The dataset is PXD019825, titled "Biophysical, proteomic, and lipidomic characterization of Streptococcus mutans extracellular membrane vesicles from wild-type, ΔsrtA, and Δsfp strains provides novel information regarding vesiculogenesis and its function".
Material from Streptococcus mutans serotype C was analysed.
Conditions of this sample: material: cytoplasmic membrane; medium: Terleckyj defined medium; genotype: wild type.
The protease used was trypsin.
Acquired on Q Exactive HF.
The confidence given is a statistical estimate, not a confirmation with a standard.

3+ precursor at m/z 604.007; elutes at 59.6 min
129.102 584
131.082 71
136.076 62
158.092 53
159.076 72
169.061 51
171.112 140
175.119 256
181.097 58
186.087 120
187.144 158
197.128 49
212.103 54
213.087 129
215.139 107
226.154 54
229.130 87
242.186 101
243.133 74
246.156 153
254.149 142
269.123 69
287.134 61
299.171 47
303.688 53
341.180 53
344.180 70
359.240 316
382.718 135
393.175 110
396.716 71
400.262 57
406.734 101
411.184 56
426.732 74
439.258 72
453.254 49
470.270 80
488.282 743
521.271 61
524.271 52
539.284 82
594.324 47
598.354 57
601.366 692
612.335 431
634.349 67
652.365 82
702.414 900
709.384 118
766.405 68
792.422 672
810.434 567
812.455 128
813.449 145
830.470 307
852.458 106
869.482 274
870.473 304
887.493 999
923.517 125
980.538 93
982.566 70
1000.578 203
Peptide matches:
1) GTIKPDPTLGQTIEIAR [99%]
Modifications: none; Share of listed intensity explained: 84%; Bond coverage: 12 of 16; Protein: Aldehyde-alcohol dehydrogenase (adhE, A0AAX1K2M4); Protein positions: 525-541; Observed mass: 1808.999 Da; Order not fixed by the main ion series: G1-T2, I3-D6
Fragment assignments:
129.102 584 none
131.082 71 a2
136.076 62 none
158.092 53 y1-17
159.076 72 b2
169.061 51 none
171.112 140 internal LG
175.119 256 y1
181.097 58 none
186.087 120 internal GQ
187.144 158 internal TI-28
197.128 49 internal TI-18
212.103 54 none
213.087 129 internal PD
215.139 107 internal TI
226.154 54 internal KP
229.130 87 y2-17
242.186 101 internal IK
243.133 74 internal IE
246.156 153 y2
254.149 142 b3-18
269.123 69 internal GQT-18
287.134 61 internal GQT
299.171 47 internal LGQ
303.688 53 none
341.180 53 internal KPD
344.180 70 internal TIE
359.240 316 y3
382.718 135 none
393.175 110 none
396.716 71 b8-18^2
400.262 57 none
406.734 101 y7-18^2
411.184 56 internal PDPT
426.732 74 none
439.258 72 none
453.254 49 b9-18^2
470.270 80 y4-18
488.282 743 y4
521.271 61 none
524.271 52 internal PDPTL
539.284 82 none
594.324 47 b6-18
598.354 57 none
601.366 692 y5
612.335 431 b6
634.349 67 none
652.365 82 none
702.414 900 y6
709.384 118 b7
766.405 68 none
792.422 672 b8-18
810.434 567 b8
812.455 128 y7-18
813.449 145 y7-17
830.470 307 y7
852.458 106 none
869.482 274 y8-18
870.473 304 y8-17
887.493 999 y8
923.517 125 b9
980.538 93 b10
982.566 70 y9-18
1000.578 203 y9